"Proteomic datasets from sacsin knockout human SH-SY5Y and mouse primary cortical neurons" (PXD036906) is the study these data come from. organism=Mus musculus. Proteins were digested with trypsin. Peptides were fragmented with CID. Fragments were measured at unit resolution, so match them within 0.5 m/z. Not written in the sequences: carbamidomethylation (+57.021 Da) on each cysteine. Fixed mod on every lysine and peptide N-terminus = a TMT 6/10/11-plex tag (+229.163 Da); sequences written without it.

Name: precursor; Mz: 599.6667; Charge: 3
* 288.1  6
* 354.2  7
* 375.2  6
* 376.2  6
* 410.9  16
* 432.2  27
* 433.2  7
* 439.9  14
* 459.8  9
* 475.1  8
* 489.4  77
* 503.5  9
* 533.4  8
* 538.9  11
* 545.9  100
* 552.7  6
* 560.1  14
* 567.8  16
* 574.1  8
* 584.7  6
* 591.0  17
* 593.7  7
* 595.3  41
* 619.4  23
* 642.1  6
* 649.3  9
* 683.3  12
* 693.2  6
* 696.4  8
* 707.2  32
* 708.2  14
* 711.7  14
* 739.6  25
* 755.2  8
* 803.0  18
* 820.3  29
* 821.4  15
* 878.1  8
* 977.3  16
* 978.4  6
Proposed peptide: TNTFQGVIFQGSIR (99%)
Chemical formula: C78[13C]4H130N21[15N]O23 | Calculated monoisotopic mass: 1795.9784 Da | Share of listed intensity explained: 63% | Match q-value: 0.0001 | Neutral mass: 1795.978 Da
Marked peaks: 288.1 (y2 +IR), 375.2 (y3 +S), 432.2 (y4 +G), 560.1 (y5 +Q), 707.2 (y6 +F), 354.2 (y6 2+), 820.3 (y7 +I), 552.7 (y10 2+ +QGV), 693.2 (b4), 878.1 (b6 +QG), 977.3 (b7 +V), 489.4 (b7 2+), 545.9 (b8 2+ +I), 619.4 (b9 2+ +F), 683.3 (b10 2+ +Q), 711.7 (b11 2+ +G), 755.2 (b12 2+ +S), 593.7 (prec-H2O 3+), 433.2 (y4 13C), 708.2 (y6 13C), 978.4 (b7 13C)